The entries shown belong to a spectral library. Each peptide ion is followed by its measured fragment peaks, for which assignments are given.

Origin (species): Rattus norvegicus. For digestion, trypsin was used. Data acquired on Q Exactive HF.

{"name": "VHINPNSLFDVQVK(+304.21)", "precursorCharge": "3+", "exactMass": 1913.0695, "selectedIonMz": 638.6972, "mass_to_charge": [110.071, 120.081, 166.061, 183.113, 187.108, 212.103, 220.108, 228.134, 230.170, 237.135, 263.103, 305.214, 350.219, 365.193, 393.188, 450.318, 451.320, 464.262, 549.385, 550.389, 660.437, 661.421, 674.315, 675.358, 678.447, 744.379, 762.390, 777.516, 788.357, 820.412, 830.453, 847.480, 857.460, 858.450, 875.471, 892.544, 1022.541, 1120.542, 1137.570, 1236.640], "height": [11, 38, 5, 10, 13, 6, 5, 8, 7, 23, 13, 6, 14, 6, 6, 5, 100, 29, 4, 70, 18, 22, 11, 13, 31, 47, 47, 6, 5, 7, 7, 5, 13, 6, 27, 5, 7, 13, 44, 7], "label": ["imm(H)", "imm(F)", "", "", "", "NP internal", "", "IN internal", "", "b2", "FD internal", "cleaved tag", "b3", "HIN internal", "", "", "y1", "b4", "", "y2", "y3-18", "y3-17", "PNSLFD internal", "b6", "y3", "b7-18", "b7", "y4", "", "", "", "a8", "b8-18", "b8-17", "b8", "y5", "b9", "b10-17", "b10", "b11"]}
Confidence in the match: 99%

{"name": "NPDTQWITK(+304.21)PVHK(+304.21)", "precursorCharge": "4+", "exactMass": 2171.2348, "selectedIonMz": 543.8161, "mass_to_charge": [110.071, 159.092, 169.134, 195.076, 212.103, 213.087, 230.114, 230.170, 272.176, 293.077, 305.215, 323.225, 333.187, 334.104, 388.288, 451.320, 461.304, 516.347, 534.357, 588.379, 590.325, 647.442, 687.448, 784.501, 833.521, 971.581, 1086.677, 1108.641, 1161.725, 1216.803, 1274.811, 1317.850, 1430.934, 1455.882, 1461.891, 1617.015, 1722.976, 1728.048, 1740.985, 1812.062], "height": [40, 14, 7, 13, 9, 8, 8, 7, 10, 15, 27, 18, 7, 7, 37, 50, 7, 18, 21, 100, 14, 9, 15, 90, 7, 9, 8, 9, 8, 21, 8, 39, 29, 7, 8, 26, 9, 7, 12, 13], "label": ["imm(H)", "imm(W)", "", "b2-17", "b2", "PD internal", "TQ internal", "", "", "", "cleaved tag", "", "", "", "", "y1", "", "TK(+304.21)-18 internal", "TK(+304.21) internal", "y2", "", "ITK(+304.21) internal", "y3", "y4", "WITK(+304.21) internal", "", "", "", "", "y5", "", "y6", "y7", "", "", "y8", "", "y9-17", "", ""]}
Confidence in the match: 99%

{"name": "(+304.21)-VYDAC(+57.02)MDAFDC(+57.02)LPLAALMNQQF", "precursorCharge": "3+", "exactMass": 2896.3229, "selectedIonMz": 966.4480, "mass_to_charge": [120.081, 166.086, 183.149, 211.144, 240.098, 243.109, 247.075, 276.134, 277.118, 282.181, 294.145, 318.112, 327.130, 332.124, 348.257, 353.219, 404.193, 404.283, 407.105, 438.307, 451.320, 466.302, 478.142, 567.346, 597.343, 682.373, 752.409, 753.410, 770.437, 822.431, 885.446, 913.441, 953.472, 1044.481, 1159.508, 1230.546, 1345.769, 1377.615, 1492.642, 1561.662], "height": [46, 7, 14, 14, 6, 9, 10, 13, 10, 21, 5, 7, 6, 8, 9, 24, 5, 27, 21, 7, 6, 17, 6, 15, 7, 55, 5, 100, 10, 33, 11, 88, 7, 20, 59, 54, 9, 9, 12, 8], "label": ["imm(F)", "y1", "LP-28 internal", "LP internal", "", "NQ internal", "MD internal", "y2-18", "y2-17", "PLA internal", "y2", "MDA internal", "", "", "", "PLAA internal", "y3-18", "b1", "C(+57.02)MD internal", "", "", "PLAAL internal", "DAC(+57.02)M internal", "b2", "PLAALM internal", "b3", "", "b4", "", "", "a5", "b5", "", "b6", "b7", "b8", "", "b9", "b10", ""]}
Confidence in the match: 99%